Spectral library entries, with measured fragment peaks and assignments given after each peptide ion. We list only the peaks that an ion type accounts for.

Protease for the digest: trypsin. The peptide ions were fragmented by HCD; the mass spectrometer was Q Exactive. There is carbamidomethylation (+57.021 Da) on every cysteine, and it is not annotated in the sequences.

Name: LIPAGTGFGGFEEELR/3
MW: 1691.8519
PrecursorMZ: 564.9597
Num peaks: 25
120.081 100 immonium F
141.102 12 int PA-CO
158.092 7 y1-NH3
169.097 13 int PA
175.119 76 y1
183.149 10 int IP-CO
199.181 49 a2
211.145 10 int IP
226.118 12 int PAG
227.175 15 b2
282.182 17 int IPA
287.133 9 int AGTG
288.203 25 y2
384.188 11 int PAGTG
417.246 16 y3
531.259 10 int PAGTGF
546.286 44 y4
657.317 13 y5-H2O
675.330 56 y5
733.846 12 y14++
822.394 9 y6
879.416 10 y7
936.443 26 y8
1140.528 10 y10
1298.613 10 y12
P(correct): 99%

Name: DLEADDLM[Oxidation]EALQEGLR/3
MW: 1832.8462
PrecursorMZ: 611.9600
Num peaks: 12
175.119 30 y1
201.123 100 a2
229.118 39 b2
288.203 7 y2
345.224 18 y3
358.162 15 b3
474.269 21 y4
602.326 38 y5
715.411 40 y6
786.445 21 y7
915.491 27 y8
1062.520 9 y9
P(correct): 99%

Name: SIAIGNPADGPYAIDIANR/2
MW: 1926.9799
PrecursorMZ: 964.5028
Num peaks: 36
157.134 9 int IA-CO
173.129 11 a2
175.119 8 y1
185.129 8 int IA
201.124 21 b2
242.150 5 int AIG
272.161 50 b3
284.124 7 int PAD
285.156 7 int IGN
289.162 6 y2
356.194 8 int AIGN
357.251 7 a4
360.199 10 y3
385.245 7 b4
424.256 8 b5-H2O
442.267 5 b5
473.284 17 y4
538.298 5 b6-H2O
539.283 8 b6-NH3
556.310 6 b6
588.312 20 y5
677.840 4 y13-H2O++
686.847 39 y13++
701.395 13 y6
772.435 10 y7
828.920 5 y16++
864.438 5 y17++
1032.546 22 y9
1089.569 61 y10
1204.598 25 y11
1275.634 10 y12
1354.680 4 y13-H2O
1355.666 6 y13-NH3
1372.687 100 y13
1486.730 11 y14
1543.750 36 y15
P(correct): 99%